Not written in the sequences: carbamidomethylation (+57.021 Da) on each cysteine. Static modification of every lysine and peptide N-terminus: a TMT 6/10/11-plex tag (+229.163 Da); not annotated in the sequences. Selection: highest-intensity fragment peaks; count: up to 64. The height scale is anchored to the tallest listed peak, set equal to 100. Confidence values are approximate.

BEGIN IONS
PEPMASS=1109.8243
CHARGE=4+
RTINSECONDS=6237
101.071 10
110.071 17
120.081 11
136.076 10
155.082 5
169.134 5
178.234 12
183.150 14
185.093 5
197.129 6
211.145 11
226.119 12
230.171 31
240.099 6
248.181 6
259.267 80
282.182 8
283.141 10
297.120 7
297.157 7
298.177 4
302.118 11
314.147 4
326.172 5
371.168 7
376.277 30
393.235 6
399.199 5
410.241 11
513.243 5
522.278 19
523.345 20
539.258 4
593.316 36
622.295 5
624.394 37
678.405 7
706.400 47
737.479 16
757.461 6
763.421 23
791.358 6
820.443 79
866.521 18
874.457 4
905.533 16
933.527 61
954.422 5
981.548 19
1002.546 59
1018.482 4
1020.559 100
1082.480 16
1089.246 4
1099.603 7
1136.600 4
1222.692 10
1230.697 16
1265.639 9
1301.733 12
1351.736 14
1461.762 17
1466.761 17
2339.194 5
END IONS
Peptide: YEAIGGISPLAQITEQQAHNLEQHLNEIQDEITFK (confidence 0.90)
Modifications: only the fixed ones
Formula: C191[13C]8H313N49[15N]2O63
Precursor error: -8.7 ppm
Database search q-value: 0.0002
Protein: Coproporphyrin III ferrochelatase (cpfC, P32396)
Location: 47-81
Protein's organism: Bacillus subtilis
Residues whose order the peaks leave open: P9-L10, Q12-N26, I28-Q29
Marked peaks:
mz,ion
101.071,immonium Q
110.071,immonium H
120.081,immonium F
136.076,immonium Y
183.150,internal PL-CO
185.093,internal SP
211.145,internal PL
230.171,intact tag
282.182,internal PLA
298.177,internal ISP
376.277,y1
393.235,b1
410.241,internal PLAQ
522.278,b2
523.345,y2
593.316,b3
624.394,y3
678.405,a4
706.400,b4
737.479,y4
763.421,b5
820.443,b6
866.521,y5
905.533,a7
933.527,b7
981.548,y6
1002.546,b8-H2O
1020.559,b8
1099.603,b9-H2O
1222.692,y8
1230.697,b10
1301.733,b11
1351.736,y9

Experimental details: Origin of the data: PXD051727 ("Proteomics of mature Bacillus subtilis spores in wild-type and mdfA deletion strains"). Sample origin: Bacillus subtilis PY79. Experimental condition: strain: PY79; material: mature spores; extract: high pH reversed-phase peptide fraction; fraction: 4. Digestion: trypsin. Instrument = Orbitrap Fusion.